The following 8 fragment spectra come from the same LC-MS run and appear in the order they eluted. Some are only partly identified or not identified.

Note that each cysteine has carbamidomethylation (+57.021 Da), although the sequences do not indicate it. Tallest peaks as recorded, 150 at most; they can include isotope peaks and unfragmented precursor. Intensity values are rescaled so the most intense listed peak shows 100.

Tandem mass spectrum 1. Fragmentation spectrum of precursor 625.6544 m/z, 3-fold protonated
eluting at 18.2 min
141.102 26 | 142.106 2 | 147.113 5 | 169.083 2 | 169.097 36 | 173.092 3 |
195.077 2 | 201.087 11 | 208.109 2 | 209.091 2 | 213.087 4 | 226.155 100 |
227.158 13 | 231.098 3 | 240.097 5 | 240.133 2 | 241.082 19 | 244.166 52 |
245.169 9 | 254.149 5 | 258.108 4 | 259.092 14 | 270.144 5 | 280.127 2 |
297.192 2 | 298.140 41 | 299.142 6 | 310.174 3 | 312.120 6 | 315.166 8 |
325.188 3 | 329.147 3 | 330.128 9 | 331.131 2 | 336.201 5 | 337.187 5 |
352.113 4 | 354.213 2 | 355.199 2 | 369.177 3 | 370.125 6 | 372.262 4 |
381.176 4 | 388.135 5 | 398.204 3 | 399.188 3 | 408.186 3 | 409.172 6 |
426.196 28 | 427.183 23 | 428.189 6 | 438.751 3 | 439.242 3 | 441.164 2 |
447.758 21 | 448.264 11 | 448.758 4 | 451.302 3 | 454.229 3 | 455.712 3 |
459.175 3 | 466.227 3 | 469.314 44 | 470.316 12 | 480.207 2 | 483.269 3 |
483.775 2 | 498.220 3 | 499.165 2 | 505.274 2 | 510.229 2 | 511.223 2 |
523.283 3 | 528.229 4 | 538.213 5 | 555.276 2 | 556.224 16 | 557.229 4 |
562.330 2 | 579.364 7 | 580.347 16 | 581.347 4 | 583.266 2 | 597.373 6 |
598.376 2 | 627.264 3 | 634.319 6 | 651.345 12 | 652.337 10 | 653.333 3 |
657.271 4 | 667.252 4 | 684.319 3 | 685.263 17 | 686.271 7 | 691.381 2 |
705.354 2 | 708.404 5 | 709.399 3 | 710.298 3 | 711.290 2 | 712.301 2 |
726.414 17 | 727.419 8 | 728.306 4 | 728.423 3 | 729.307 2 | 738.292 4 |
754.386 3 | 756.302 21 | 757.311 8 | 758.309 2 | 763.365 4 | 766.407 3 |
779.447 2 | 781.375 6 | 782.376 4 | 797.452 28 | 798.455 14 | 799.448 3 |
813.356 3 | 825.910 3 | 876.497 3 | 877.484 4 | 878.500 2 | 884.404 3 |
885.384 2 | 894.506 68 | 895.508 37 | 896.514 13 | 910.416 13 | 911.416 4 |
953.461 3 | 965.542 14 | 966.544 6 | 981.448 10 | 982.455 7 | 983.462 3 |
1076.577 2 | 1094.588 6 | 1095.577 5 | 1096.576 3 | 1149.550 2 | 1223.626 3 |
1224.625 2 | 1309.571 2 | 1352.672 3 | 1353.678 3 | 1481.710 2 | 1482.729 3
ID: PKPAEEEEAPAEQPKPK, 0.99
Precursor mass error: -0.4 ppm
Peak labels:
mz,ion
141.102,int PA-CO
142.106,int PA-CO isotope
147.113,y1
169.097,int PA
173.092,int AE-CO
201.087,int AE
226.155,b2
227.158,b2 isotope
231.098,int EE-CO
240.097,int EQ-H2O
240.133,int APA
241.082,int EE-H2O
244.166,y2
245.169,y2 isotope
258.108,int EQ
259.092,int EE
297.192,int KPA
298.140,int PAE
299.142,int PAE isotope
312.120,int AEE-H2O
329.147,int AEQ
330.128,int AEE
331.131,int AEE isotope
354.213,int QPK
355.199,y6-NH3²⁺
369.177,int EAPA
370.125,int EEE-H2O
372.262,y3
388.135,int EEE
426.196,int PAEQ
427.183,int PAEE
428.189,int PAEE isotope
438.751,y8-H2O²⁺
439.242,y8-NH3²⁺
447.758,y8²⁺
451.302,y4-H2O
455.712,b8²⁺
459.175,int AEEE
469.314,y4
470.316,y4 isotope
483.269,y9²⁺
483.775,y9²⁺ isotope
505.274,b5-H2O
523.283,b5
556.224,int PAEEE
557.229,int PAEEE isotope
580.347,y5-NH3
581.347,y5-NH3 isotope
597.373,y5
598.376,y5 isotope
634.319,b6-H2O
651.345,int PAEQPK
652.337,b6
708.404,y6-H2O
726.414,y6
727.419,y6 isotope
728.423,y6 2nd isotope
763.365,b7-H2O
779.447,y7-H2O
781.375,b7
782.376,b7 isotope
797.452,y7
798.455,y7 isotope
876.497,y8-H2O
877.484,y8-NH3
894.506,y8
895.508,y8 isotope
896.514,y8 2nd isotope
910.416,b8
911.416,b8 isotope
953.461,a9
965.542,y9
966.544,y9 isotope
981.448,b9
982.455,b9 isotope
983.462,b9 2nd isotope
1076.577,y10-H2O
1094.588,y10
1149.550,b11
1223.626,y11
1224.625,y11 isotope
1352.672,y12
1353.678,y12 isotope
1481.710,y13

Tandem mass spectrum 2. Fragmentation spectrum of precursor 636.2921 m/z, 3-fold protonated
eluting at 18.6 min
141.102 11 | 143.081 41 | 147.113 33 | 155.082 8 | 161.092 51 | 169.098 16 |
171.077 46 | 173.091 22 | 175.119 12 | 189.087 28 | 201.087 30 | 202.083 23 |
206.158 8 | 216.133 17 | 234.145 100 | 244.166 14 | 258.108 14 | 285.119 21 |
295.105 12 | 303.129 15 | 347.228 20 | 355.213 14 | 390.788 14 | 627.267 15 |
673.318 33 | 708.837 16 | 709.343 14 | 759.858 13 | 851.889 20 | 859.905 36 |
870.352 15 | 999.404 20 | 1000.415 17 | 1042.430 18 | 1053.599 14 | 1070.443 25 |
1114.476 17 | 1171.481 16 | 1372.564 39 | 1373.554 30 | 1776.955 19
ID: STSNTAPREEDNEEISK, 0.90
Precursor mass error: -0.4 ppm
Cleavage: one end was not made by the enzyme
Peak labels:
mz,ion
141.102,int AP-CO
147.113,y1
155.082,int TA-H2O
161.092,a2
169.098,int AP
171.077,b2-H2O
173.091,int TA
189.087,b2
202.083,int SN
216.133,y2-H2O
234.145,y2
258.108,b3-H2O
285.119,int TSN-H2O
303.129,int TSN
347.228,y3
673.318,y11²⁺
708.837,y12²⁺
709.343,y12²⁺ isotope
859.905,y15²⁺
1171.481,b11-NH3

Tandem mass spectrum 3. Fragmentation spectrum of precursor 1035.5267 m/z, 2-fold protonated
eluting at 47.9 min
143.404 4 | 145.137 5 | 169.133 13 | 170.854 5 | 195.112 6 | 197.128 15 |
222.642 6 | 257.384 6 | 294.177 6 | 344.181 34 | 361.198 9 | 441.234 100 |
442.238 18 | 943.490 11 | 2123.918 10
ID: KVNTGTADGVEQSVELPPVE isolated at M+1, 0.60
Peak labels:
mz,ion
169.133,int PV-CO
195.112,int PP
197.128,int PV
344.181,y3
441.234,y4
442.238,y4 isotope
943.490,b10

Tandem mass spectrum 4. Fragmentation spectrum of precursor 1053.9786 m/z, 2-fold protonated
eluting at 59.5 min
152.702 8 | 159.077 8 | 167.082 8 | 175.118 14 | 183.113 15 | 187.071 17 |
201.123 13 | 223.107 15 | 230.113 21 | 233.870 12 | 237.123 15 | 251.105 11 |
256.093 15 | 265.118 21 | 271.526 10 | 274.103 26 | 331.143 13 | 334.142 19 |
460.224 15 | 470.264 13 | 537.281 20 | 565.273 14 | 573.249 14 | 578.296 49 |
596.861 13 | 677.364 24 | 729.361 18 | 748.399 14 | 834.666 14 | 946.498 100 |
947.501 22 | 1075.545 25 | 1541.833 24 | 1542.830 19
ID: DASYTYGCLEPTAVTQMAK isolated at M+1, 0.90
Peak labels:
mz,ion
159.077,a2
187.071,b2
201.123,y2-NH3
230.113,int TQ
237.123,int YT-CO
256.093,b3-H2O
265.118,int YT
274.103,b3
331.143,int GCL
460.224,y4-NH3
470.264,int PTAVT
578.296,y5
677.364,y6
748.399,y7
946.498,y9
947.501,y9 isotope
1075.545,y10

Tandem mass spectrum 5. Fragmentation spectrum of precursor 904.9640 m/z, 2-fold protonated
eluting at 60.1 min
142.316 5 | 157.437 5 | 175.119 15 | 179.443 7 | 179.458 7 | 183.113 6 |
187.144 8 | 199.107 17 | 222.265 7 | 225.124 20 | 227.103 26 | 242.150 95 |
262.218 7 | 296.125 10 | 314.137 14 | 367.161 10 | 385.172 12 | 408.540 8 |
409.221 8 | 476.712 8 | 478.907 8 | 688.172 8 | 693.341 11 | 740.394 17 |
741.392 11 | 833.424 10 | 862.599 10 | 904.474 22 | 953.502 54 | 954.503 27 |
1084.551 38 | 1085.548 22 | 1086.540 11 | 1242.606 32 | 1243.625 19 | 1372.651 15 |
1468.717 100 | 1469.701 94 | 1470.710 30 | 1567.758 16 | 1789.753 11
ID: IQVPESAMGGVYSTLTR, 0.90
Precursor mass error: -0.2 ppm
Cleavage: one end was not made by the enzyme
Peak labels:
mz,ion
175.119,y1
199.107,int PE-CO
225.124,b2-NH3
227.103,int PE
242.150,b2
296.125,int PES-H2O
314.137,int PES
385.172,int PESA
740.394,y6
741.392,y6 isotope
953.502,y9
954.503,y9 isotope
1084.551,y10
1085.548,y10 isotope
1242.606,y12
1468.717,y14
1567.758,y15

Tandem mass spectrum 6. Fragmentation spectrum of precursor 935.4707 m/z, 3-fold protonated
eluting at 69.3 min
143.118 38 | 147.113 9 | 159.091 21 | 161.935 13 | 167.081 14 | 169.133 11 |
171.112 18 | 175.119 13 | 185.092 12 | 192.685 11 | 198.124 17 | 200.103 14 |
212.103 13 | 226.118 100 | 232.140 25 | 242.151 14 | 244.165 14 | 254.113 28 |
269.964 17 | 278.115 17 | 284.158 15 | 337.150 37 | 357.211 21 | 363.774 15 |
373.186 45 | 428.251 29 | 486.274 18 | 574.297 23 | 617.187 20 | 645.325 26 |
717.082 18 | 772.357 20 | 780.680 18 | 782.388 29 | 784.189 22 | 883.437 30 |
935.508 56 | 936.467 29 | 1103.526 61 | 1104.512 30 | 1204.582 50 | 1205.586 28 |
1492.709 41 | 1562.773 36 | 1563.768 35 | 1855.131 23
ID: GIEPQ(+0.98)FIAPSSIASSLTGYTHAGAAAER isolated at M+1, 0.50; GIEPQFIAPSSIASSLTGYTHAGAAAER isolated at M+2, 0.40
A deamidated peptide is hard to tell from a heavier isotope of the unmodified one.
Peak labels, taking the likeliest candidate:
mz,ion
143.118,a2
171.112,b2
175.119,y1
200.103,int AGA
574.297,y6
645.325,y7
782.388,y8
883.437,y9
1103.526,y11
1204.582,y12
1205.586,y12 isotope
1562.773,y16
1563.768,y16 isotope

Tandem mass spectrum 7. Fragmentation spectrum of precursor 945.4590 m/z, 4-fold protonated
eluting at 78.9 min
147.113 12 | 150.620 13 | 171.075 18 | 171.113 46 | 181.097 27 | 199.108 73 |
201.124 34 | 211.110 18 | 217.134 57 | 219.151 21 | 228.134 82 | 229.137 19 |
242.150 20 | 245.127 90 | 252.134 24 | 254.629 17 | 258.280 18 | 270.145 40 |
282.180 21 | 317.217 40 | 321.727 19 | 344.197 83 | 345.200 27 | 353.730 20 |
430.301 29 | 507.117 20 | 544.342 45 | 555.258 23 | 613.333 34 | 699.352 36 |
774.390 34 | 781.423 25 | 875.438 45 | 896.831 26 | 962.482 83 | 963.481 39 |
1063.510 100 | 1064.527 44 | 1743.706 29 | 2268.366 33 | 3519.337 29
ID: TPAPFVIFTDDGEKRFDDYAVTDITSTDDNIGIK isolated at M+2, 0.90
Peak labels:
mz,ion
147.113,y1
171.113,a2
181.097,b2-H2O
199.108,b2
201.124,int VT
217.134,int PF-CO
228.134,int NI
229.137,int NI isotope
242.150,a3
245.127,int PF
252.134,b3-H2O
270.145,b3
317.217,y3
344.197,int PFV
345.200,int PFV isotope
430.301,y4
544.342,y5
613.333,b6
774.390,y7
875.438,y8
962.482,y9
963.481,y9 isotope
1063.510,y10

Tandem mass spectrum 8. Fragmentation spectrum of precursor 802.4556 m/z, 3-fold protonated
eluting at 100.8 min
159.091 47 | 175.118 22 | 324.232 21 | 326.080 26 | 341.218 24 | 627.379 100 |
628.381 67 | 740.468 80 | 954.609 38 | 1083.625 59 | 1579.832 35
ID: LVQAGKPVDDWIETLLPLLER, 0.90
Precursor mass error: +3.5 ppm
Cleavage: one end was not made by the enzyme
Peak labels:
mz,ion
159.091,imm. W
175.118,y1
341.218,b3
627.379,y5
628.381,y5 isotope
740.468,y6
954.609,y8
1083.625,y9

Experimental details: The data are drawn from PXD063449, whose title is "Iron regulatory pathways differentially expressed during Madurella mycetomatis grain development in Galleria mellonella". The biological material was derived from Madurella mycetomatis. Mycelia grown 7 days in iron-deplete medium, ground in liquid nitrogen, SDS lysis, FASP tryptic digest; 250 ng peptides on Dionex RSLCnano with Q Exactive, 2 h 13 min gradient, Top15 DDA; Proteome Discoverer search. The digesting enzyme was trypsin. Setup: Q Exactive, HCD.